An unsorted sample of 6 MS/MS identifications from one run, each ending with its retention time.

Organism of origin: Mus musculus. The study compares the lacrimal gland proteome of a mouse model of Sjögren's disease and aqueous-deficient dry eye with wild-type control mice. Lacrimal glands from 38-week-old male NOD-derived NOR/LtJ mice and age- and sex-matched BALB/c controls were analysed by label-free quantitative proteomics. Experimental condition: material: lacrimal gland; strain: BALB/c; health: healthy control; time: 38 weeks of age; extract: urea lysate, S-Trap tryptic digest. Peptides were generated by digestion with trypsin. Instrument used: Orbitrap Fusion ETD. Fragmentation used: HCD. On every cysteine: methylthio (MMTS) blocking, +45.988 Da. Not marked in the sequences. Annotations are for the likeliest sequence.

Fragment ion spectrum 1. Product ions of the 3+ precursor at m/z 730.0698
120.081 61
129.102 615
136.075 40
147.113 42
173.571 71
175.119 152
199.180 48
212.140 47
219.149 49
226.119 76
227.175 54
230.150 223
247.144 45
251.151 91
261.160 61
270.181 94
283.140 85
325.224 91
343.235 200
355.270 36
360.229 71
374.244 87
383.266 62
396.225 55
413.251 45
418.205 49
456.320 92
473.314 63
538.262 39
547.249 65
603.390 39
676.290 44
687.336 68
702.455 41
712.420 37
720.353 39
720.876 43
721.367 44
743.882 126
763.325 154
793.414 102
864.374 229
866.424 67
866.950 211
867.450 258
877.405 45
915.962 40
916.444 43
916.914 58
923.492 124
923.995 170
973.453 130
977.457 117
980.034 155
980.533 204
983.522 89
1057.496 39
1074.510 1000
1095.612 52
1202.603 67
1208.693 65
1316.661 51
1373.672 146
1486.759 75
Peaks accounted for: 175.12 [y1] | 418.21 [y3] | 547.25 [y4] | 676.29 [y5] | 763.33 [y6] | 864.37 [y7] | 977.46 [y8] | 1074.51 [y9] | 1202.60 [y10] | 1316.66 [y11] | 1373.67 [y12] | 687.34 [y12^2+] | 1486.76 [y13] | 743.88 [y13^2+] | 793.41 [y14^2+] | 866.95 [y15^2+] | 923.49 [y16^2+] | 980.03 [y17^2+] | 230.15 [b2] | 343.24 [b3] | 456.32 [b4] | 603.39 [b5] | 702.46 [b6] | 212.14 [b2-H2O] | 325.22 [b3-H2O] | 199.18 [int(LI-CO)] | 219.15 [int(FV-CO)] | 227.18 [int(LI)] | 247.14 [int(FV)] | 261.16 [int(IF)] | 270.18 [int(VLG)] | 355.27 [int(KLI)] | 360.23 [int(IFV)] | 374.24 [int(LIF)] | 413.25 [int(LGNK)] | 473.31 [int(LIFV)] | 120.08 [F immonium] | 867.45 [y15^2+ isotope] | 924.00 [y16^2+ isotope] | 980.53 [y17^2+ isotope]
Proposed peptide: TKLIFVLGNKPLTSEENER (prob. 99%)
RT (min): 50.5

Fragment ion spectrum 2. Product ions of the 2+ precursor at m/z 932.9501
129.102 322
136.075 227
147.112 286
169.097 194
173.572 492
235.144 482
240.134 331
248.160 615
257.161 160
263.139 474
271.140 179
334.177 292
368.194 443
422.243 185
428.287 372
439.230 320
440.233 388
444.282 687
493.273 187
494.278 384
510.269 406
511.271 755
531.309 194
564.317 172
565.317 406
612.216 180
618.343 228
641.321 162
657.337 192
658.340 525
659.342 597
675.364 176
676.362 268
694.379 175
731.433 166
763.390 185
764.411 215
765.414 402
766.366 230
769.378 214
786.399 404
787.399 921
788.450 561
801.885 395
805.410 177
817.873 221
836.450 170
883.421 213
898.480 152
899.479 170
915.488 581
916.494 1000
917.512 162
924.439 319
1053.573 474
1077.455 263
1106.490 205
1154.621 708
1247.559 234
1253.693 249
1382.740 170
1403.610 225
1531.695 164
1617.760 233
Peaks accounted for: 147.11 [y1] | 248.16 [y2] | 444.28 [y4] | 531.31 [y5] | 618.34 [y6] | 731.43 [y7] | 788.45 [y8] | 916.49 [y9] | 1053.57 [y10] | 1154.62 [y11] | 1253.69 [y12] | 1382.74 [y13] | 1531.70 [y14] | 766.37 [y14^2+] | 801.89 [y15^2+] | 883.42 [y16^2+] | 263.14 [b2] | 334.18 [b3] | 612.22 [b5] | 1077.46 [b9] | 1247.56 [b11] | 1617.76 [b15] | 129.10 [y1-H2O] | 899.48 [y9-NH3] | 1403.61 [b13-H2O] | 235.14 [a2] | 924.44 [precursor-NH3^2+] | 136.08 [Y immonium]
Proposed peptide: VYACEVTHQGLSSPVTK (prob. 99%)
RT (min): 48.8

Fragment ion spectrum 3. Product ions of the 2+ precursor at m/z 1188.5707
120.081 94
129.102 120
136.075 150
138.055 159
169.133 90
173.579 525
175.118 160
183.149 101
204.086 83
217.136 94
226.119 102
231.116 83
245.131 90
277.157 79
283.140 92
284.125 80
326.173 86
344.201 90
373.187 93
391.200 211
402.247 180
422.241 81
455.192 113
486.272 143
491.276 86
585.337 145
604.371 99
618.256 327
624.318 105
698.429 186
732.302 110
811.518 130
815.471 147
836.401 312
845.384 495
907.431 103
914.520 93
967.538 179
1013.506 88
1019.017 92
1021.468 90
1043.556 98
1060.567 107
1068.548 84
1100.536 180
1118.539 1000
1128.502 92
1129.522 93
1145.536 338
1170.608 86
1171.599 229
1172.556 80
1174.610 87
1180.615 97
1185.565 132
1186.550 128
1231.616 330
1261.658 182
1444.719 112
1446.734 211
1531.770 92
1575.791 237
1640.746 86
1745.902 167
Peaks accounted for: 422.24 [y3] | 624.32 [y5] | 836.40 [y7] | 907.43 [y8] | 1021.47 [y9] | 1118.54 [y10] | 1231.62 [y11] | 1444.72 [y13] | 1531.77 [y14] | 284.13 [b3] | 455.19 [b5] | 618.26 [b6] | 732.30 [b7] | 845.38 [b8] | 1145.54 [b11] | 129.10 [y1-H2O] | 277.16 [y2-NH3] | 1100.54 [y10-H2O] | 1128.50 [b11-NH3] | 283.14 [int(PNA)] | 391.20 [int(YNL)] | 120.08 [F immonium] | 136.08 [Y immonium]
Proposed peptide: [Gln->pyro-Glu]-QTAGNYNLSNVLPNAPDMAQFK (prob. 99%)
RT (min): 88.5

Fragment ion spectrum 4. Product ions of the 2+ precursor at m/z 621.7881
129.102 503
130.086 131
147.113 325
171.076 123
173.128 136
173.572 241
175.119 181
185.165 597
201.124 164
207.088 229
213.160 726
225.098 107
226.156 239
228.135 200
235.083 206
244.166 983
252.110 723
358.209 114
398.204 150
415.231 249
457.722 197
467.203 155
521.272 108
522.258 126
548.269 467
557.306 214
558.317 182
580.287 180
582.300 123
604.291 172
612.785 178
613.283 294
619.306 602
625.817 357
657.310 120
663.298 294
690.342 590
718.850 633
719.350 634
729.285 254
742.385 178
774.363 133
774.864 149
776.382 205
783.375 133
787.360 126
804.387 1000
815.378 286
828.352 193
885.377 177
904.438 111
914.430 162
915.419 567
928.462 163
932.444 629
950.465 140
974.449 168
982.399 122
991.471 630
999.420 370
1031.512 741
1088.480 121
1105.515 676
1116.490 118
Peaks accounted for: 147.11 [y1] | 244.17 [y2] | 358.21 [y3] | 415.23 [y4] | 663.30 [y6] | 776.38 [y7] | 904.44 [y8] | 991.47 [y9] | 1105.52 [y10] | 252.11 [b2] | 467.20 [b4] | 580.29 [b5] | 729.29 [b6] | 828.35 [b7] | 885.38 [b8] | 999.42 [b9] | 129.10 [y1-H2O] | 130.09 [y1-NH3] | 226.16 [y2-H2O] | 398.20 [y4-NH3] | 974.45 [y9-NH3] | 1088.48 [y10-NH3] | 235.08 [b2-NH3] | 982.40 [b9-NH3] | 612.79 [precursor-H2O^2+] | 613.28 [precursor-NH3^2+]
Proposed peptide: HNSQLCVGNPK (prob. 99%)
RT (min): 22.5

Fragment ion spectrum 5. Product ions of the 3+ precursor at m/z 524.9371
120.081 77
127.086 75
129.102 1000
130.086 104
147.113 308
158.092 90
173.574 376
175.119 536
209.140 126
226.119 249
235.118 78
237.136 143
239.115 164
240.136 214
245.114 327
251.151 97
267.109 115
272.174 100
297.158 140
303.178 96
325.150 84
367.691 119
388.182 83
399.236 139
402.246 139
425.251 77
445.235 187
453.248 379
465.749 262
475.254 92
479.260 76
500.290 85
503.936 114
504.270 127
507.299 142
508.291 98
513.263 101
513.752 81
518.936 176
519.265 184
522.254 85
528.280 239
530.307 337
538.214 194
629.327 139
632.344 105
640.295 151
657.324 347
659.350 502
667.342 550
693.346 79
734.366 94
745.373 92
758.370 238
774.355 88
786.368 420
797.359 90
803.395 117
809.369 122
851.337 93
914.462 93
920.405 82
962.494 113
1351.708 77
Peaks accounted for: 175.12 [y1] | 303.18 [y2] | 402.25 [y3] | 530.31 [y4] | 659.35 [y5] | 399.24 [b3] | 528.28 [b4] | 657.32 [b5] | 786.37 [b6] | 914.46 [b7] | 522.25 [b8^2+] | 158.09 [y1-NH3] | 127.09 [b2-NH3^2+] | 640.30 [b5-NH3] | 629.33 [a5] | 758.37 [a6] | 518.94 [precursor-H2O^3+] | 519.27 [precursor-NH3^3+]
Proposed peptide: RLEEEEKEQVQR (prob. 99%)
RT (min): 19.4

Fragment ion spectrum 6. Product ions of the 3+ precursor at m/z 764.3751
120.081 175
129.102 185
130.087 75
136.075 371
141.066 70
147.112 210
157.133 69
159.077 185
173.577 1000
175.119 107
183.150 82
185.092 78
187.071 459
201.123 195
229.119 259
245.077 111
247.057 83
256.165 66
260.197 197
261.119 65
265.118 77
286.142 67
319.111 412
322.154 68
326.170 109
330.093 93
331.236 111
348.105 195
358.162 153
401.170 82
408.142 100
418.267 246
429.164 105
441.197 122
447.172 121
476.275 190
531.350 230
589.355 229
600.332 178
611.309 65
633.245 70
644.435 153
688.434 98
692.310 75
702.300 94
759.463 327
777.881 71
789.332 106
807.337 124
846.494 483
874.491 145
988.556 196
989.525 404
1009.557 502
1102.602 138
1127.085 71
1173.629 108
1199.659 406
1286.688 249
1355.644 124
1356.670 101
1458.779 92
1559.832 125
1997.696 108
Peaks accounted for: 147.11 [y1] | 260.20 [y2] | 476.28 [y4] | 589.36 [y5] | 688.43 [y6] | 759.46 [y7] | 874.49 [y8] | 989.53 [y9] | 1102.60 [y10] | 1199.66 [y11] | 600.33 [y11^2+] | 1286.69 [y12] | 1458.78 [y14] | 1559.83 [y15] | 187.07 [b2] | 286.14 [b3] | 633.25 [b6] | 129.10 [y1-H2O] | 130.09 [y1-NH3] | 159.08 [a2] | 326.17 [int(EVP)] | 330.09 [int(PCT-H2O)] | 348.11 [int(PCT)] | 401.17 [int(DDAV)] | 441.20 [int(PLDD)] | 447.17 [int(VPCT)] | 611.31 [int(PLDDAV)]
Proposed peptide: GEVPCTVTTASPLDDAVLSELK (prob. 99%)
RT (min): 85.4